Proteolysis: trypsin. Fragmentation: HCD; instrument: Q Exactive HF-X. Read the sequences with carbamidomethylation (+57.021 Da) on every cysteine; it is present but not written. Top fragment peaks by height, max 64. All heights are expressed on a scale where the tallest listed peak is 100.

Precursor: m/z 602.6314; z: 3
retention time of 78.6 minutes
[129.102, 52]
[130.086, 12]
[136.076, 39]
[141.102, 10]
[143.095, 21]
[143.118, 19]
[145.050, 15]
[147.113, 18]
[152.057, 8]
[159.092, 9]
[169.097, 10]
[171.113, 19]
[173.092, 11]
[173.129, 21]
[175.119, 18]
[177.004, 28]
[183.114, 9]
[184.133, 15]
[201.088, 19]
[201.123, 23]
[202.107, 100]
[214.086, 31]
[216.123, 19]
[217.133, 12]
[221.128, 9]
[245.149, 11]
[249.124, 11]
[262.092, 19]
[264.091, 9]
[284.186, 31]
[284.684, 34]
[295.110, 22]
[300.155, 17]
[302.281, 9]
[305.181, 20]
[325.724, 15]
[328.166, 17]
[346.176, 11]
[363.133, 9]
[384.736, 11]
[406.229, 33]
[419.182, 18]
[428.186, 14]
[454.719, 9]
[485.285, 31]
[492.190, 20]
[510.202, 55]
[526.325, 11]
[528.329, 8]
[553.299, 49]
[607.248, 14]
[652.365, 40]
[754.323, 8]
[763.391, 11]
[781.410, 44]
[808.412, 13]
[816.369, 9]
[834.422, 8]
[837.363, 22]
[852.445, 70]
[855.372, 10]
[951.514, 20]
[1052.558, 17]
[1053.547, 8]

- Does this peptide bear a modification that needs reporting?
  Yes, it has oxidation on M2.

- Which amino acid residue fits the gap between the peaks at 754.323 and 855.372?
  Gap of 101.049 observed, consistent with residue mass 101.048 for threonine (T).

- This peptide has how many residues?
  Residue count: 16.

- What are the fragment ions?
  147.11: y1 +K
305.18: y3 +GT
406.23: y4 +T
553.30: y5 +F
652.37: y6 +V
781.41: y7 +E
852.45: y8 +A
951.51: y9 +V
1052.56: y10 +T
295.11: b2 +FM(+15.99)
510.20: b4 +SQ
607.25: b5 +P
754.32: b6 +F
855.37: b7 +T
129.10: y1-H2O
130.09: y1-NH3
763.39: y7-H2O
492.19: b4-H2O
837.36: b7-H2O
300.16: internal VAE
328.17: internal PFT-H2O
346.18: internal PFT
363.13: internal M(+15.99)SQ

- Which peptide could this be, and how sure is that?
  FM(+15.99)SQPFTVAEVFTGTK
Chance of being right: 99%
Also possible: none

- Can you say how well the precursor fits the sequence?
  +1.0 ppm, based on a calculated m/z of 602.6308.

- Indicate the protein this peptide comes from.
  ATP synthase subunit beta (Esi_0327_0021, D7FXG1), residues 443 to 458.

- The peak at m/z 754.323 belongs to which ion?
  m/z 754.323 = b6; the first 6 residues (FMSQPF), charge 1+.